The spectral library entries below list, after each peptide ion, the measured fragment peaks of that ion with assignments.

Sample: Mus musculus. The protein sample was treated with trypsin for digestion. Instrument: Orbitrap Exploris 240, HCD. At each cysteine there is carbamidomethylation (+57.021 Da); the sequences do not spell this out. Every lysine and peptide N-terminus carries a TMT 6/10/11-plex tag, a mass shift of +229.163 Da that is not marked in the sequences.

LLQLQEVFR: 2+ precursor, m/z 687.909
```
- 1219.693 <31>
- 1217.685 <52>
- 1216.683 <33>
- 1199.658 <5>
- 1192.606 <5>
- 1145.650 <14>
- 1032.565 <34> [y8]
- 954.566 <35> [b6]
- 935.469 <24>
- 934.468 <13>
- 919.486 <14> [y7]
- 825.525 <21> [b5]
- 789.411 <46>
- 777.295 <5>
- 767.928 <7>
- 767.427 <5>
- 748.406 <7>
- 697.469 <24> [b4]
- 678.346 <6> [y5]
- 666.705 <5>
- 604.848 <17>
- 584.388 <44> [b3]
- 556.395 <5> [a3]
- 535.338 <6>
- 529.287 <10>
- 490.315 <9>
- 475.337 <10>
- 464.254 <21>
- 456.331 <17> [b2]
- 421.249 <11> [y3]
- 376.270 <21>
- 357.171 <6> [internal QEV]
- 343.249 <36> [b1]
- 337.193 <5>
- 326.166 <7>
- 322.182 <8> [y2]
- 315.254 <33> [a1]
- 305.156 <10> [y2-NH3]
- 258.105 <5>
- 248.177 <8>
- 244.089 <5>
- 242.146 <13>
- 241.078 <6>
- 231.094 <8>
- 230.166 <100> [cleaved tag]
- 229.114 <5>
- 228.107 <7>
- 219.146 <7>
- 213.084 <7>
- 201.120 <6>
- 190.095 <6>
- 188.157 <9>
- 183.146 <10>
- 183.110 <6>
- 176.157 <7>
- 175.116 <52> [y1]
- 173.147 <6>
- 158.090 <11> [y1-NH3]
- 136.074 <14>
- 120.079 <40> [immonium F]
- 116.069 <10>
- 115.085 <5>
- 112.085 <6> [immonium R-NH3]
- 110.070 <15>
```
Posterior probability: 0.99

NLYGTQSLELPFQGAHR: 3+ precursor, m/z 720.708
```
- 1254.637 <5> [y11]
- 1235.625 <11> [b9]
- 1167.604 <5> [y10]
- 1106.587 <6> [b8]
- 1054.524 <19> [y9]
- 1036.513 <3> [y9-H2O]
- 993.503 <24> [b7]
- 975.493 <24> [b7-H2O]
- 965.506 <4> [a7]
- 925.484 <20> [y8]
- 906.473 <17> [b6]
- 888.461 <4> [b6-H2O]
- 878.479 <5> [a6]
- 829.438 <3>
- 812.402 <100> [y7]
- 795.443 <3>
- 795.377 <12> [y7-NH3]
- 794.391 <3>
- 778.416 <30> [b5]
- 760.406 <11> [b5-H2O]
- 752.370 <5>
- 750.422 <8> [a5]
- 715.351 <18> [y6]
- 677.371 <38> [b4]
- 655.320 <4>
- 638.294 <6> [internal PFQGAH]
- 620.351 <38> [b3]
- 610.300 <4>
- 592.357 <5> [a3]
- 568.286 <16> [y5]
- 551.259 <5> [y5-NH3]
- 497.256 <7>
- 488.251 <13>
- 479.246 <8>
- 459.306 <5>
- 457.290 <33> [b2]
- 444.736 <4>
- 440.229 <13> [y4]
- 429.296 <7> [a2]
- 423.203 <4> [y4-NH3]
- 406.705 <6> [y7²⁺]
- 389.221 <8>
- 380.707 <9>
- 373.181 <4> [internal PFQ]
- 366.710 <3>
- 344.207 <11> [b1]
- 312.173 <4> [y2]
- 295.147 <5> [y2-NH3]
- 252.142 <5>
- 245.125 <6> [internal PF]
- 243.130 <5> [internal LE]
- 230.166 <10> [cleaved tag]
- 217.130 <13> [internal PF-CO]
- 215.136 <4> [internal LE-CO]
- 201.120 <7> [internal SL]
- 199.068 <3>
- 198.084 <8>
- 175.116 <22> [y1]
- 173.126 <9> [internal SL-CO]
- 158.090 <4> [y1-NH3]
- 141.064 <3>
- 136.074 <22> [immonium Y]
- 120.079 <5> [immonium F]
- 110.070 <9> [immonium H]
```
Posterior probability: 0.99